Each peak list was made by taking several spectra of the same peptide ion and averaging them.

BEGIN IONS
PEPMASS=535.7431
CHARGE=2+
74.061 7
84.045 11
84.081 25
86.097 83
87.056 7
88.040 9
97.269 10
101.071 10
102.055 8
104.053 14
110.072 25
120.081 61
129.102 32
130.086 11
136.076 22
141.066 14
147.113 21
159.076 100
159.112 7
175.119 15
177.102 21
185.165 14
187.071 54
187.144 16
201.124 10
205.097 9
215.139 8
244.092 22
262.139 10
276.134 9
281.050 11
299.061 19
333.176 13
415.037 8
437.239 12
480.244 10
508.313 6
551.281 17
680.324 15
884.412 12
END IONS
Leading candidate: DAGFQ[+0.9840]AFADK
Confidence: 0.99
Alternative assignments: n/a
Formula: C48H67N11O17
Theoretical neutral mass: 1069.4716 Da
Matched intensity: 57%
Backbone bonds with an ion: 8 of 9
Residues the ladder does not order: D1-A2
Fragment assignments: a2 at 159.076, immonium F at 120.081, b2 at 187.071, y1-H2O at 129.102, immonium K-NH3 at 84.081, b3 at 244.092, internal-GF-CO at 177.102, y1 at 147.113, y5 at 551.281, y6 at 680.324, y3 at 333.176, y8 at 884.412, y1-NH3 at 130.086, y2 at 262.139, y4 at 480.244, a1 at 88.040, internal-GF at 205.097, internal-AGF at 276.134

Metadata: The biological material was derived from Escherichia coli. Peptides were fragmented with HCD.